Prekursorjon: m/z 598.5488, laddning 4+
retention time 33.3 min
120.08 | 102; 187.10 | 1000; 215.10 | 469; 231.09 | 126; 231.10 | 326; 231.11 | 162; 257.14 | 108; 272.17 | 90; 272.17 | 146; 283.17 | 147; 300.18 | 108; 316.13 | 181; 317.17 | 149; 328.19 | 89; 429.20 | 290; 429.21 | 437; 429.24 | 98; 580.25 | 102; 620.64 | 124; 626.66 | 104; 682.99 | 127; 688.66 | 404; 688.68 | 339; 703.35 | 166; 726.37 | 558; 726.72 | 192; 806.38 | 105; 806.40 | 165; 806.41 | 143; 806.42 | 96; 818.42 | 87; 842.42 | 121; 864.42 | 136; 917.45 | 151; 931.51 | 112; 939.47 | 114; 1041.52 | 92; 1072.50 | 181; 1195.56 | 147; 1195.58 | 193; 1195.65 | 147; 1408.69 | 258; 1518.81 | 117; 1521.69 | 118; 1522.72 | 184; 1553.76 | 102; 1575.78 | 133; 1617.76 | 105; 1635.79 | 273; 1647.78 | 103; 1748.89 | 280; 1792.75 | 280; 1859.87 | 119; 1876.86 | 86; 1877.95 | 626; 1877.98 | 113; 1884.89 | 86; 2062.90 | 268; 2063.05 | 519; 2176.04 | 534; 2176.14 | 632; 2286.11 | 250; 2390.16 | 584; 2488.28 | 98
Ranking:
- DVIWELLNHAQEHFGKDKPD | 0.99
PTMs: none
Formula: C108H159N29O33
Monoisotopic mass: 2390.1655 Da
Matched intensity: 43%
Backbone bonds with an ion: 10 of 19
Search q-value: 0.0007
Marked peaks: 120.08 (F immonium) | 187.10 (a2) | 215.10 (b2) | 231.10 (y2) | 328.19 (b3) | 429.21 (IWE internal) | 626.66 (y16(3+)) | 688.66 (y17(3+)) | 726.37 (y18(3+)) | 726.72 (y18(3+)+i) | 806.41 (y7) | 818.42 (y14(2+)) | 939.47 (y16(2+)) | 1072.50 (y9) | 1408.69 (y12) | 1522.72 (y13) | 1617.76 (y14-18) | 1635.79 (y14) | 1748.89 (y15) | 1859.87 (y16-18) | 1877.95 (y16)

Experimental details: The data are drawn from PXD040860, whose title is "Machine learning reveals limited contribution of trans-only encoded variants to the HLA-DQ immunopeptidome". The sample under study is from Homo sapiens. Experimental condition: run type: fraction series; strain: IHW09013; material: HLA-homozygous B lymphoblastoid cells; medium: RPMI with 15% fetal bovine serum and sodium pyruvate; extract: HLA-DQ-bound peptides (SPVL3 antibody affinity eluate); fraction: RP-HPLC fraction 26. The samples were not digested with a protease. For these measurements the instrument was TripleTOF 5600.